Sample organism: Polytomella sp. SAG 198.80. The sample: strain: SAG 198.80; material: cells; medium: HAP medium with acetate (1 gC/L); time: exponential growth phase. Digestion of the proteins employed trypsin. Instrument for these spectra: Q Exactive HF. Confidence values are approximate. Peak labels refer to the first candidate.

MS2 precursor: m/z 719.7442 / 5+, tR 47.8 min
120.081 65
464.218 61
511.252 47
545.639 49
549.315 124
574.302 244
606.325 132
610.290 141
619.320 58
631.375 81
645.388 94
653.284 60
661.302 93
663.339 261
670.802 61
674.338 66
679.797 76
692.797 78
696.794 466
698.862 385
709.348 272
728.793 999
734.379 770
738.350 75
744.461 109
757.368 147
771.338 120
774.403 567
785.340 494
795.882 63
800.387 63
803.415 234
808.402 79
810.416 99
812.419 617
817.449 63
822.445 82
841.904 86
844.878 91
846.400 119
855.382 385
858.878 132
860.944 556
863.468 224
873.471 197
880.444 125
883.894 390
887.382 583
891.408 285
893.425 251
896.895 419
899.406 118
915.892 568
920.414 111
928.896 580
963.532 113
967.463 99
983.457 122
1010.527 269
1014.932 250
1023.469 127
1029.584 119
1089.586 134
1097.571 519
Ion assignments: 120.081 is imm F | 574.302 is y17+++ | 663.339 is y12++ | 698.862 is y13++ | 728.793 is b12++ | 734.379 is y14++ | 757.368 is y7-NH3+ | 774.403 is y7+ | 785.340 is b13++ | 803.415 is y16-H2O++ | 812.419 is y16++ | 858.878 is b14++ | 860.944 is y17++ | 873.471 is y8+ | 887.382 is b15++ | 928.896 is b16-H2O++ | 1010.527 is y9+ | 1014.932 is b18++ | 1097.571 is y10+
Best match: M(+15.99)NSQVSHLNLYDLFGTPGVAADISHVNTNAQVK with a potassium ion in place of a proton (+37.956 Da) (unlocalised) [40%]